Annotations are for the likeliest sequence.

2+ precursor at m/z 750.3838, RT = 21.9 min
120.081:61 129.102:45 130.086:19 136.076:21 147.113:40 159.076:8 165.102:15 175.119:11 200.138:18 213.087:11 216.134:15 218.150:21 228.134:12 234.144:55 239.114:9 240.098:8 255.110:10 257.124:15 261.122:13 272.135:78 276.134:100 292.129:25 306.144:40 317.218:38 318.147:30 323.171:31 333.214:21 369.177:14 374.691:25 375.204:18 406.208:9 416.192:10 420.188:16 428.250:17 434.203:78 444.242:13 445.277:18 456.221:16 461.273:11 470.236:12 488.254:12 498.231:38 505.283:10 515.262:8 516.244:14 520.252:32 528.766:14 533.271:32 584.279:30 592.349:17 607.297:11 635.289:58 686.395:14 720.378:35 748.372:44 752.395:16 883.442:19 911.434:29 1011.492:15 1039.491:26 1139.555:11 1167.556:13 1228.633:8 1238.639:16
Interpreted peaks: y1-H2O = 129.102, y1-NH3 = 130.086, imm. Y = 136.076, y1 = 147.113, y2-H2O = 216.134, y2 = 234.144, b2-NH3 = 255.110, b2 = 272.135, y3 = 333.214, b6²⁺ = 374.691, YQQ internal = 420.188, y4-NH3 = 444.242, b7²⁺ = 456.221, y4 = 461.273, a4 = 470.236, b4 = 498.231, b8²⁺ = 520.252, IYQQ internal = 533.271, b9²⁺ = 584.279, a5 = 607.297, b5 = 635.289, a6 = 720.378, b6 = 748.372, y6 = 752.395, a7 = 883.442, b7 = 911.434, b8 = 1039.491, a9 = 1139.555, b9 = 1167.556, y10 = 1228.633
Proposed sequence: RDPEHIYQQVSK (99%)
Modifications: none; Chemical formula: C65H102N20O21; Calculated mass: 1498.7528 Da; Precursor mass error: +0.1 ppm; Intensity explained: 52%; Backbone bonds with an ion: 9 of 11; Precursor neutral mass: 1498.753 Da

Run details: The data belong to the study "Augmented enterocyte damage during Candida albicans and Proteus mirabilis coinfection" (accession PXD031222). Species in the dataset: Candida albicans and Proteus mirabilis HI4320. Recorded for this sample: strain: HI4320; medium: KBM cell culture medium; treatment: none (unconditioned medium); time: 5 h. For digestion, trypsin was used. MS instrument: Q Exactive HF.